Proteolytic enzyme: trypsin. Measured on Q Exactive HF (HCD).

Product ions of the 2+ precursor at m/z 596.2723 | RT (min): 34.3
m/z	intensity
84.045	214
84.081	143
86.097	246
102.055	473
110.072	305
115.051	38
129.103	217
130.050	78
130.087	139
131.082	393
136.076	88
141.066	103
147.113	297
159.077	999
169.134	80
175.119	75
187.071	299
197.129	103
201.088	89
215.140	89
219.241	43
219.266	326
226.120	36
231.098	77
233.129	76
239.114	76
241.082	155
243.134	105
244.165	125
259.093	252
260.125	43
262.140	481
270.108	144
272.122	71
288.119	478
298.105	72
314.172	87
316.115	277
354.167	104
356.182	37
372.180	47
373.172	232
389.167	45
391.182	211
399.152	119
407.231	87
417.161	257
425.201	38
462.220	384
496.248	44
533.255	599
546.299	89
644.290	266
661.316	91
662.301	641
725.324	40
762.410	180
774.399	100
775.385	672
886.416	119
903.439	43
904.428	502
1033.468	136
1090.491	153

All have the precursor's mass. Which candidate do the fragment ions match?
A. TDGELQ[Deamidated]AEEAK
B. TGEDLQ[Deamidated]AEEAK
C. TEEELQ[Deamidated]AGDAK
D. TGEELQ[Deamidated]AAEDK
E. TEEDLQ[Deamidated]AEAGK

D fits best.

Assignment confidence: 0.98
Ion assignments: 159.077 is b2+ | 775.385 is y7+ | 662.301 is y6+ | 533.255 is y5+ | 904.428 is y8+ | 262.140 is y2+ | 288.119 is b3+ | 102.055 is E immonium | 131.082 is a2+ | 462.220 is y4+ | 187.071 is int GE | 147.113 is y1+ | 316.115 is int GEE | 644.290 is y6-H2O+ | 417.161 is b4+ | 259.093 is int EE | 86.097 is L/I immonium | 373.172 is y3-H2O+ | 129.103 is y1-H2O+ | 84.045 is E-H2O immonium | 391.182 is y3+ | 241.082 is int EE-H2O | 1090.491 is y10+ | 270.108 is b3-H2O+ | 84.081 is K-NH3 immonium | 130.087 is y1-NH3+ | 1033.468 is y9+ | 886.416 is y8-H2O+ | 399.152 is b4-H2O+ | 243.134 is int EL | 354.167 is int EEL-H2O | 141.066 is b2-H2O+ | 201.088 is int Q[Deamidated]A | 215.140 is int EL-CO | 314.172 is int LQ[Deamidated]A | 231.098 is int EE-CO | 298.105 is int GEE-H2O | 272.122 is int Q[Deamidated]AA | 372.180 is int EEL | 389.167 is a4+ | 260.125 is a3+